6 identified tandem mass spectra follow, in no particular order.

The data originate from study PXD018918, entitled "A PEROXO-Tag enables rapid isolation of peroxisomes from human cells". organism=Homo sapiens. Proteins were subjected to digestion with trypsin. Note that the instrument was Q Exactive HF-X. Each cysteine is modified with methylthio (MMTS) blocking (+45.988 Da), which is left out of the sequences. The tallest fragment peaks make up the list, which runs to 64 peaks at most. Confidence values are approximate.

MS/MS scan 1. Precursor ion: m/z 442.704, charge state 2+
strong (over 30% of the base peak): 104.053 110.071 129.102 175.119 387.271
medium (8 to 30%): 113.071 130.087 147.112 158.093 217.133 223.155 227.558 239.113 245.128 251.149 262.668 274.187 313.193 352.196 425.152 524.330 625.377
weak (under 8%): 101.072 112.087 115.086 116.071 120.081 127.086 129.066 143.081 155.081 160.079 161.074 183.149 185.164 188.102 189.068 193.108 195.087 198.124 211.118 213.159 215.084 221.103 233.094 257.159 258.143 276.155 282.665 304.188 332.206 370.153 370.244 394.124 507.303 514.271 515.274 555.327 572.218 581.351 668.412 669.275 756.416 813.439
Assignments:
129.102  y1-H2O
147.112  y1
425.152  y3
130.087  y1-NH3
313.193  b3
572.218  y4
669.275  y5
258.143  y2-H2O
120.081  immonium F
276.155  y2
198.124  b2-H2O
Match: SKPFCEK (probable)

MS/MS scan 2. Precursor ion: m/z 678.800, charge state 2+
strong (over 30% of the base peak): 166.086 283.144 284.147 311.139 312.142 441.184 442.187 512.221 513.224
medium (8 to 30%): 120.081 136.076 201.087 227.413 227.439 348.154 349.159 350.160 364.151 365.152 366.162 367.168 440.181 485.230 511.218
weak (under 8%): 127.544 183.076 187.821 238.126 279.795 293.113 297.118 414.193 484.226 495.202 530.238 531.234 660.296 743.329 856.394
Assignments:
513.224  y9-NH3++
201.087  b2
136.076  immonium Y
183.076  b2-H2O
856.394  y7
743.329  y6
297.118  b3-H2O
Match: EANDALNAYVCK (probable)

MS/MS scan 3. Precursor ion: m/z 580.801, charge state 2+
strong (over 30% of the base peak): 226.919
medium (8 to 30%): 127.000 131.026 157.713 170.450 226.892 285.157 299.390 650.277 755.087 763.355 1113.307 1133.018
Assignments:
763.355  y6
650.277  y5
285.157  b3
Match: VANIICTQPR (probable)

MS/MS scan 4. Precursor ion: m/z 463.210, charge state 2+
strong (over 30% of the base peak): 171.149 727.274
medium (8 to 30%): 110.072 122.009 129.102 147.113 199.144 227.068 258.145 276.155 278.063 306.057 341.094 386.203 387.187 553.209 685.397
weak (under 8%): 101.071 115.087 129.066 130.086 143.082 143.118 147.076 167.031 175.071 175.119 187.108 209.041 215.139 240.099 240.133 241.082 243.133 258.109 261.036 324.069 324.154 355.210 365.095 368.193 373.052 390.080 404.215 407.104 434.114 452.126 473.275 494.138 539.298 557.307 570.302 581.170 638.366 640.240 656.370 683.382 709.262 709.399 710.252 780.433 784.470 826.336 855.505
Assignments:
171.149  a2
727.274  y6
278.063  int(CQ)
129.102  y1-H2O
258.145  y2-H2O
199.144  b2
387.187  y3-NH3
147.113  y1
276.155  y2
553.209  y4
306.057  int(SSC-H2O)
386.203  y3-H2O
258.109  int(QE)
130.086  y1-NH3
175.071  int(SS)
101.071  immonium Q
640.240  y5
452.126  int(SSCQ)
826.336  y7
407.104  int(CQE)
404.215  y3
240.099  int(QE-H2O)
147.076  int(SS-CO)
365.095  int(SCQ)
324.069  int(SSC)
709.262  y6-H2O
710.252  y6-NH3
494.138  int(SCQE)
187.108  int(VS)
Match: VVSSCQEK (confident)

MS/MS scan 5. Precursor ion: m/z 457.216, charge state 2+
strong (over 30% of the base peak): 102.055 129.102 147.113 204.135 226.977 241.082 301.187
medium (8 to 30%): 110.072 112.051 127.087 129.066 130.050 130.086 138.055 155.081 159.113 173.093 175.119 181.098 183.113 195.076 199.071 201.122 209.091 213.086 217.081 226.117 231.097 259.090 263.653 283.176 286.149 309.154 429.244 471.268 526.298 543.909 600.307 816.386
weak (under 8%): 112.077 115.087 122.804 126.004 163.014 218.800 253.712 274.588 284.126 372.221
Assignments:
301.187  y3
102.055  a1
129.102  y1-H2O
147.113  y1
241.082  b2-H2O
204.135  y2
127.087  int(PG-CO)
231.097  a2
526.298  y6
155.081  int(PG)
263.653  y6++
130.086  y1-NH3
259.090  b2
226.117  int(PGA)
429.244  y5
283.176  y3-H2O
129.066  int(GA)
372.221  y4
284.126  int(EPG)
Match: EEEPGAPGK (confident)

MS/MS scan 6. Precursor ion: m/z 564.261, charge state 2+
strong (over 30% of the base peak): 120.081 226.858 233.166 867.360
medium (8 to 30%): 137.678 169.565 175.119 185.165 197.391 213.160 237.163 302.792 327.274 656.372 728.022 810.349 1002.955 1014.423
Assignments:
867.360  y7
120.081  immonium F
233.166  a2
1014.423  y8
810.349  y6
175.119  y1
Match: IFGCQNPFR (confident)